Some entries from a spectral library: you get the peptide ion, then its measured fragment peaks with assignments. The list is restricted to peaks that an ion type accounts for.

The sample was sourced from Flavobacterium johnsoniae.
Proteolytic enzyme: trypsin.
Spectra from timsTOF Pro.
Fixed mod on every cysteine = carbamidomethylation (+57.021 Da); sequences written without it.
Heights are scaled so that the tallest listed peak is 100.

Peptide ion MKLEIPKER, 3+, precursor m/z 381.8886
265.156 <3> = y4++
340.187 <6> = EIP internal
371.227 <5> = KLE internal
415.228 <18> = y3-NH3
432.255 <28> = y3
502.270 <17> = b4
511.300 <2> = y4-H2O
512.284 <22> = y4-NH3
529.309 <100> = y4
642.392 <47> = y5
754.411 <4> = y6-NH3
771.434 <43> = y6
Estimated probability: 98%